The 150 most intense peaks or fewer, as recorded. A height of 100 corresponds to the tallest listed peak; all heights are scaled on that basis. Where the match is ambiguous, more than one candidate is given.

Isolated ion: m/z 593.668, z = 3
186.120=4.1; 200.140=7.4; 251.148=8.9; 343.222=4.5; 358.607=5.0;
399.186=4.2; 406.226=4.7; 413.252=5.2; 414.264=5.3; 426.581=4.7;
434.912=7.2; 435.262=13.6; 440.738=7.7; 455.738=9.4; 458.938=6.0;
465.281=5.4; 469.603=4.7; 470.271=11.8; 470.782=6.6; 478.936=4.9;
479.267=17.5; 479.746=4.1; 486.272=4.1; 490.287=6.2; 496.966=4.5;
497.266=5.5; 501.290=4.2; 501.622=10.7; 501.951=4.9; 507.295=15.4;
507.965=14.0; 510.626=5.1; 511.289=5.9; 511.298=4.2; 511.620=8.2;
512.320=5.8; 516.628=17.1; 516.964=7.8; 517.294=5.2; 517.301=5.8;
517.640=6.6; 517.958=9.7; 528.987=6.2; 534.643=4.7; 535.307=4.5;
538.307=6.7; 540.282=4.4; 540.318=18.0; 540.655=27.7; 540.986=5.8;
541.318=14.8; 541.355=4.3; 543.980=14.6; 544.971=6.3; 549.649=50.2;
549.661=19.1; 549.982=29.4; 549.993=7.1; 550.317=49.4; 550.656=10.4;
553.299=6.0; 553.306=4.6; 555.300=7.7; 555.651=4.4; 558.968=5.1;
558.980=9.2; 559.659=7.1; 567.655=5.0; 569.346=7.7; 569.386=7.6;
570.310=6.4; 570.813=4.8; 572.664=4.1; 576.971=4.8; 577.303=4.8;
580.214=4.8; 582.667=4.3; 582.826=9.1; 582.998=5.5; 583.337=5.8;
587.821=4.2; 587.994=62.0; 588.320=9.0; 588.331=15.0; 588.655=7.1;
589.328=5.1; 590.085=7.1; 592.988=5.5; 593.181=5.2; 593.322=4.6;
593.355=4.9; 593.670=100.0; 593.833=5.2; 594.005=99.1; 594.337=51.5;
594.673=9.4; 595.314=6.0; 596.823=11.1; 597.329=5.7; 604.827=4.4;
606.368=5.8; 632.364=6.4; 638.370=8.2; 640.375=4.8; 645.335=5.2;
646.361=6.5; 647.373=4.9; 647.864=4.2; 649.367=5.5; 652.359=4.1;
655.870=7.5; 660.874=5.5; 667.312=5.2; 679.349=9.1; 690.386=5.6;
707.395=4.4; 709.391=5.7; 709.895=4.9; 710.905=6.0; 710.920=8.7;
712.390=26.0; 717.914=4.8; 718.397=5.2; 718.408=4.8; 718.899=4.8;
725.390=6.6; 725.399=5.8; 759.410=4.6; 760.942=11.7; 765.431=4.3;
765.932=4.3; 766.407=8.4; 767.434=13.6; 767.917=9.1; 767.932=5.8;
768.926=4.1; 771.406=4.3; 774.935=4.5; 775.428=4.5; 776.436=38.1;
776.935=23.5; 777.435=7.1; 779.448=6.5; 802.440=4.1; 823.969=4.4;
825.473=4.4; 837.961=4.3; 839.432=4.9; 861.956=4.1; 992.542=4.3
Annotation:
mz,ion
725.390,y6
839.432,y7 +N
455.738,y8 2+ +A
570.310,y10 2+ +KT
712.390,y13 2+ +NVA
776.436,y14 2+ +K
517.958,y14 3+
555.651,y15 3+ +I
470.271,b4
569.346,b5 +V
640.375,b6 +A
435.262,b8 2+ +KT
470.782,b9 2+ +A
649.367,b12 2+ +NKD
823.969,b15 2+ +HLV
707.395,y6-H2O
497.266,y9-H2O 2+
596.823,y11-H2O 2+
646.361,y12-H2O 2+
767.434,y14-H2O 2+
767.917,y14-NH3 2+
709.391,b13-NH3 2+
765.431,b14-H2O 2+
200.140,a2
587.994,precursor-NH3 3+
593.670,precursor 3+
413.252,internal KNVA
570.813,y10 2+ isotope
588.331,precursor-NH3 3+ isotope
594.005,precursor 3+ isotope
594.337,precursor 3+ 2nd isotope
594.673,precursor 3+ 3rd isotope
597.329,y11-H2O 2+ isotope
709.895,b13-NH3 2+ isotope
765.932,b14-H2O 2+ isotope
767.932,y14-H2O 2+ isotope
776.935,y14 2+ isotope
777.435,y14 2+ 2nd isotope
Candidates:
1. NIKNVAKTANKDHLVN (prob. 99%)
PTMs: none
Elemental formula: C76H131N25O24
Theoretical neutral mass: 1777.9799 Da
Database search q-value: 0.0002
Species: Mus musculus
Residues the ladder does not order: K7-T8, K11-D12, H13-V15

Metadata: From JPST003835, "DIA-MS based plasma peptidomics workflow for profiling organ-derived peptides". Sample origin: Mus musculus. Conditions of this sample: material: cerebellum; extract: endogenous peptide extract. The peptides were measured without protease digestion. Acquired on timsTOF HT.